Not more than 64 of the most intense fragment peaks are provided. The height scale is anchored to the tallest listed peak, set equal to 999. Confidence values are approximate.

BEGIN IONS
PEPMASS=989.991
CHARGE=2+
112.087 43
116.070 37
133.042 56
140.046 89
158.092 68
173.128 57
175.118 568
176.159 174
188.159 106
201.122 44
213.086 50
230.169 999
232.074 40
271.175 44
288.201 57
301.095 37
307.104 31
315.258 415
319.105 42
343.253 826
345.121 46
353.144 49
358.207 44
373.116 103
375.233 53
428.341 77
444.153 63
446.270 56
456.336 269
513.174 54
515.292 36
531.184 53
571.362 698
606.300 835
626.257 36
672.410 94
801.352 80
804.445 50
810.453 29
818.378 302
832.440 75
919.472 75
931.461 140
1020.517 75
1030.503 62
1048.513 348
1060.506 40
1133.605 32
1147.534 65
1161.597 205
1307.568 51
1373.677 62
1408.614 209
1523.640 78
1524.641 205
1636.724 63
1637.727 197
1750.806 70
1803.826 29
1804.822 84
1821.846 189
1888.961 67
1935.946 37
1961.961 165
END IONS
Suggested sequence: (tmt)-LIDTC(cam)SEIPDC(cam)ASIR
Assignment confidence: firm
Other possibilities: -
PTMs: a TMT 6/10/11-plex tag on the N-terminus, carbamidomethylation on C5 and carbamidomethylation on C11 | Chemical formula: C79[13C]4H140N21[15N]O29S2 | Neutral mass: 1977.967 Da | Residues the ladder does not order: P9-D10
Ion assignments:
- 112.087: Imm-R-NH3
- 133.042: Imm-C(cam)
- 158.092: y1-NH3
- 173.128: internal SI-CO
- 175.118: y1
- 201.122: internal SI
- 213.086: internal PD
- 230.169: whole tag
- 232.074: internal C(cam)A
- 271.175: y2-NH3
- 288.201: y2
- 301.095: internal C(cam)AS-H2O
- 315.258: a1
- 319.105: internal C(cam)AS
- 343.253: b1
- 358.207: y3-NH3
- 373.116: internal PDC(cam)
- 375.233: y3
- 428.341: a2
- 444.153: internal PDC(cam)A
- 446.270: y4
- 456.336: b2
- 531.184: internal PDC(cam)AS
- 571.362: b3
- 606.300: y5
- 672.410: b4
- 801.352: y7-NH3
- 804.445: a5
- 818.378: y7
- 832.440: b5
- 919.472: b6
- 931.461: y8
- 1020.517: a7
- 1030.503: b7-H2O
- 1048.513: b7
- 1060.506: y9
- 1133.605: a8
- 1147.534: y10
- 1161.597: b8
- 1307.568: y11
- 1373.677: b10
- 1408.614: y12
- 1523.640: y13
- 1636.724: y14

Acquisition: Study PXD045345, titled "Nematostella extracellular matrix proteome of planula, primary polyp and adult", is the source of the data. Organism(s): Nematostella vectensis. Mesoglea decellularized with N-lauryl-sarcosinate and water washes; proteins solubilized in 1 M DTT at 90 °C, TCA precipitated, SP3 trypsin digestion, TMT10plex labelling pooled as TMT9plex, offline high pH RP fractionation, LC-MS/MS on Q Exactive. Enzyme: trypsin. Instrument used: Q Exactive.